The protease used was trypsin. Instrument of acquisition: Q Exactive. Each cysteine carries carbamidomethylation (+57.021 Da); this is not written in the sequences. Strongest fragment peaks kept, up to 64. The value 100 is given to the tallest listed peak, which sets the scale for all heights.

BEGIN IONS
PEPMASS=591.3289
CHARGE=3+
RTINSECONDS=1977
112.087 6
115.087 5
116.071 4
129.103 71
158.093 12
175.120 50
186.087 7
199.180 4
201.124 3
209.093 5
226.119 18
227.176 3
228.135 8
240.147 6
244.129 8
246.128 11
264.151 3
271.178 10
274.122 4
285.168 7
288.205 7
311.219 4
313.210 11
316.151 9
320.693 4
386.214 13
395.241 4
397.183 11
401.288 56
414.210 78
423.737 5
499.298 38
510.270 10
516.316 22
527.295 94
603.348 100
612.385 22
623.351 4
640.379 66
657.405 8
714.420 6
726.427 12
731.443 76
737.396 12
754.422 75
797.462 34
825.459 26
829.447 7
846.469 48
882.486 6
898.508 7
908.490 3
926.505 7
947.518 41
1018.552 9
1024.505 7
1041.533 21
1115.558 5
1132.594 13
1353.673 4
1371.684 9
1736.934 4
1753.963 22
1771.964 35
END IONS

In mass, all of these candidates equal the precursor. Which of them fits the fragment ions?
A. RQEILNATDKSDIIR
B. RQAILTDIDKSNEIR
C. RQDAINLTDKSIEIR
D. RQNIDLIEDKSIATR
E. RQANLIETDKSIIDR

Pick A, RQEILNATDKSDIIR.

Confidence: 0.99
Assigned peaks: y1 (175.120), y2 (288.205), y3 (401.288), y4 (516.316), y5 (603.348), y6 (731.443), y7 (846.469), y7^2+ (423.737), y8 (947.518), y9 (1018.552), y10 (1132.594), y11^2+ (623.351), b2 (285.168), b3 (414.210), b4 (527.295), b4^2+ (264.151), b5 (640.379), b5^2+ (320.693), b6 (754.422), b7 (825.459), b8 (926.505), b9 (1041.533), b12 (1371.684), y1-NH3 (158.093), y2-NH3 (271.178), y6-NH3 (714.420), y7-NH3 (829.447), b3-NH3 (397.183), b4-NH3 (510.270), b6-NH3 (737.396), b8-H2O (908.490), b9-NH3 (1024.505), b12-H2O (1353.673), a3 (386.214), a4 (499.298), a5 (612.385), a6 (726.427), a7 (797.462), a8 (898.508), precursor (1771.964), NA internal (186.087), IL-CO internal (199.180), IL internal (227.176), LN internal (228.135), DK internal (244.129), SDI internal (316.151), imm(R-NH3) (112.087)